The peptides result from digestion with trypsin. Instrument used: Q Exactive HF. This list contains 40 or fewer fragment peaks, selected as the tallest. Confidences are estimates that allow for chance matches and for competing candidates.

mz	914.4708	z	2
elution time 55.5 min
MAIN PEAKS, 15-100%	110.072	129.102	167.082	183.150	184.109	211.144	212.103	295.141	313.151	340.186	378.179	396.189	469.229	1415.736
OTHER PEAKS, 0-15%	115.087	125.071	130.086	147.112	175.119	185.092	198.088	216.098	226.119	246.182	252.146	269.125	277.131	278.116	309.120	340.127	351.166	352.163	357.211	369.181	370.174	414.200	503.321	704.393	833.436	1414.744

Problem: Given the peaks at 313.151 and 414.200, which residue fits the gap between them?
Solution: The match is threonine (T): gap 101.049, residue mass 101.048.

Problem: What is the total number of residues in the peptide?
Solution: A total of 16 residues.

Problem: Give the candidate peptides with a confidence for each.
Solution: PNTTPLEEIESNKEVK
Confidence: 0.99

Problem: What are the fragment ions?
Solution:
129.102  y1-18
130.086  y1-17
147.112  y1
183.150  int PL-28
184.109  a2
198.088  int NT-18
211.144  int PL
212.103  b2
216.098  int NT
246.182  y2
295.141  b3-18
313.151  b3
340.186  int PLE
357.211  y3-18
396.189  b4-18
414.200  b4
469.229  int PLEE
503.321  y4
704.393  y6
833.436  y7
1414.744  y12
1415.736  y12 isotope